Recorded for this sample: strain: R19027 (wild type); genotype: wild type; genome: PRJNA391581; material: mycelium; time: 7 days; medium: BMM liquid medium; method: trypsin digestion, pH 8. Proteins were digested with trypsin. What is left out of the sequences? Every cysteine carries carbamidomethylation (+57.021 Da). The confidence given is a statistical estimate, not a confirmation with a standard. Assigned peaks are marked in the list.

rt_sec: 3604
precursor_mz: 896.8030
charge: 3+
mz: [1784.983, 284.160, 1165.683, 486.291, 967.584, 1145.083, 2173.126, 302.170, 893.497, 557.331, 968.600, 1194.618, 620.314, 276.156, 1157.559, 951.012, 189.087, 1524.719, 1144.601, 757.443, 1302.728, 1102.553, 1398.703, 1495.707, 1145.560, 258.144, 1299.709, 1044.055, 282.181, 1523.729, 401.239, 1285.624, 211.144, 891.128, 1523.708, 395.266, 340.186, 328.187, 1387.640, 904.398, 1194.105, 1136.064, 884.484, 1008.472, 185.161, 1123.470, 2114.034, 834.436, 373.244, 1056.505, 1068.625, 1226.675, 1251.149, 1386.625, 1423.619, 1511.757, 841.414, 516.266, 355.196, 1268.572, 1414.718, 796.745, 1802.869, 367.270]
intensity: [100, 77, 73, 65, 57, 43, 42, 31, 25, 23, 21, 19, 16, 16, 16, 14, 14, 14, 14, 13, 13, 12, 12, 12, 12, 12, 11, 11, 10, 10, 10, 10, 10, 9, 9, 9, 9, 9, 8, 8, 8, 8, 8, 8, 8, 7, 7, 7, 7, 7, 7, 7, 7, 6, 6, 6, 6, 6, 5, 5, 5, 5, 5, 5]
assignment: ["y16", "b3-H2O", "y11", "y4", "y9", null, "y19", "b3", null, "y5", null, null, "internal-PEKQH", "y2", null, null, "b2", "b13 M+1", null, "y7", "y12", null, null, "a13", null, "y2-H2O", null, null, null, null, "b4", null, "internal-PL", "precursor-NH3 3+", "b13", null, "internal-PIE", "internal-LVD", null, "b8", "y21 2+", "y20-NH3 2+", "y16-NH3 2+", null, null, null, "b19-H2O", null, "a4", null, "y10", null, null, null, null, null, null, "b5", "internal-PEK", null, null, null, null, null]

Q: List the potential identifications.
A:
* STLVDSWDPEKQHPTPLTVAPIEK: confident
Looks chimeric with: APIILQTSQGGAAYFAGK, charge 2, m/z 896.98; its peaks: b3 282.181, b4 395.266, y9 841.414, y11 1056.505, y12 1157.559, y14 1398.703